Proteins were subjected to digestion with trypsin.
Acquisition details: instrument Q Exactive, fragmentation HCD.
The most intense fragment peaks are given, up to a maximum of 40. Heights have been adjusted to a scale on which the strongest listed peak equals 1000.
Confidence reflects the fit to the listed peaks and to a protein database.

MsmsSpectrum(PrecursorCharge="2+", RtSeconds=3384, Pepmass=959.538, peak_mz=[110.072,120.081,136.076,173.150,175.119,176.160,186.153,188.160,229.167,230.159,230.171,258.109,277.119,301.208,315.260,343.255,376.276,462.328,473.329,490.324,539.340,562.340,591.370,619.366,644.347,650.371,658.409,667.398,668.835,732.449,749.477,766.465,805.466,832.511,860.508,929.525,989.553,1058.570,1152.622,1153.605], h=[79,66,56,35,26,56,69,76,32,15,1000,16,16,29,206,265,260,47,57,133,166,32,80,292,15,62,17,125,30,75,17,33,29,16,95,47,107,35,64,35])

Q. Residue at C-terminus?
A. Lysine (K)

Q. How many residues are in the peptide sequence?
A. The peptide has 11 residues.

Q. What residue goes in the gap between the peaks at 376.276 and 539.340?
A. Measured gap 163.064 versus residue mass 163.063: a match to tyrosine (Y).

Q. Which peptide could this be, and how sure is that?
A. {"[TMT6plex]-IFELQEYVQYK[TMT6plex]": "99%"}

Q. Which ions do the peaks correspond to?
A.
immonium F	120.08
immonium Y	136.08
intact tag	230.17
int. QE	258.11
int. FE	277.12
a1	315.26
b1	343.26
y1	376.28
a2	462.33
b2	490.32
y2	539.34
a3	591.37
b3	619.37
y3	667.40
b4	732.45
y4	766.47
a5	832.51
b5	860.51
y5	929.53
b6	989.55
y6	1058.57
b7	1152.62